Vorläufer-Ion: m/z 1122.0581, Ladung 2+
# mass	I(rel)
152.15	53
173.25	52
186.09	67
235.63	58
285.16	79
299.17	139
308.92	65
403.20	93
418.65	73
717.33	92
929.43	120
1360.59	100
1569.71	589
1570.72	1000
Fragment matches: 186.09 is GQ internal | 285.16 is GQV internal | 299.17 is b3+ | 403.20 is y4+ | 717.33 is y6+ | 929.43 is y8+ | 1569.71 is y14+ | 1570.72 is y14+ 13C
Sequence: LGQVYLPLGNQMPDQWGGNR
Confidence in the match: 90%
Molecular formula: C99H151N29O29S
Monoisotopic mass: 2242.0953 Da
Precursor mass error: +2.8 ppm
Explained intensity: 84%
Source protein: Glucose dehydrogenase (gcd, Q9I1I5)
Taxon: Pseudomonas aeruginosa
Observed mass: 2242.102 Da
Order taken from the database: L1-Q3, V4-L6, P7-M12, P13-D14, Q15-W16, G17-R20

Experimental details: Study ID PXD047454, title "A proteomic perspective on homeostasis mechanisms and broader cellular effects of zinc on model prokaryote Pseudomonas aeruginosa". In terms of species, the sample is from Pseudomonas aeruginosa PAO1. Sample conditions: material: cells; medium: M9 minimal medium; time: 16 h (mid-log phase). Cleaved with trypsin. The mass spectrometer used for acquisition was Q Exactive.